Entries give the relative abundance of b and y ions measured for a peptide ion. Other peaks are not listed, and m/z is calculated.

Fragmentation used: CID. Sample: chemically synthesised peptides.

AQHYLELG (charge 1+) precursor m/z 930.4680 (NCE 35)
'337.162': 3 = b3,
'500.225': 10 = b4,
'613.309': 18 = b5,
'731.372': 15 = y6,
'742.352': 50 = b6,
'855.436': 100 = b7

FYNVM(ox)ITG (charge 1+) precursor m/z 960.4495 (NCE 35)
'425.182': 3 = b3,
'437.206': 7 = y4,
'524.250': 7 = b4,
'536.275': 3 = y5,
'650.318': 3 = y6,
'671.286': 30 = b5,
'784.370': 100 = b6,
'885.417': 54 = b7

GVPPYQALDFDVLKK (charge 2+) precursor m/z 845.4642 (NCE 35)
'487.360': 1 = y4,
'749.456': 3 = y6,
'767.419': 100 = y13^2+,
'941.473': 2 = b9,
'1048.604': 1 = y9

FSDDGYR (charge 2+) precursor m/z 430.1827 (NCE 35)
'175.119': 2 = y1,
'235.108': 36 = b2,
'338.182': 2 = y2,
'350.135': 6 = b3,
'356.648': 1 = y6^2+,
'395.204': 16 = y3,
'465.162': 8 = b4,
'510.231': 17 = y4,
'625.258': 100 = y5,
'712.290': 35 = y6

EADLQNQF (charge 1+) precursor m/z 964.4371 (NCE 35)
'408.188': 11 = y3,
'429.198': 4 = b4,
'536.246': 26 = y4,
'557.257': 24 = b5,
'649.330': 18 = y5,
'671.299': 41 = b6,
'764.357': 53 = y6,
'799.358': 100 = b7,
'835.394': 1 = y7

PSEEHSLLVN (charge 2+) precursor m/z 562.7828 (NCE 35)
'185.092': 2 = b2,
'232.129': 3 = y2,
'314.135': 2 = b3,
'345.213': 3 = y3,
'390.680': 5 = b7^2+,
'406.219': 1 = y7^2+,
'443.177': 2 = b4,
'447.222': 53 = b8^2+,
'458.297': 2 = y4,
'470.740': 1 = y8^2+,
'496.756': 100 = b9^2+,
'514.256': 7 = y9^2+,
'545.329': 29 = y5,
'580.236': 6 = b5,
'667.268': 2 = b6,
'682.388': 2 = y6,
'780.352': 14 = b7,
'811.431': 1 = y7,
'893.436': 37 = b8,
'992.505': 10 = b9

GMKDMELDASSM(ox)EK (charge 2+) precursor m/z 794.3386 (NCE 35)
'276.155': 2 = y2,
'317.164': 5 = b3,
'423.191': 5 = y3,
'432.191': 27 = b4,
'510.223': 22 = y4,
'563.232': 25 = b5,
'597.255': 40 = y5,
'656.765': 8 = b12^2+,
'668.292': 100 = y6,
'692.274': 45 = b6,
'700.308': 92 = y12^2+,
'721.286': 8 = b13^2+,
'765.828': 8 = y13^2+,
'783.319': 77 = y7,
'805.358': 25 = b7,
'896.403': 77 = y8,
'920.385': 60 = b8,
'991.422': 22 = b9,
'1025.446': 52 = y9,
'1078.454': 18 = b10,
'1156.486': 50 = y10,
'1165.486': 8 = b11,
'1271.513': 75 = y11,
'1312.522': 5 = b12,
'1399.608': 2 = y12,
'1441.564': 10 = b13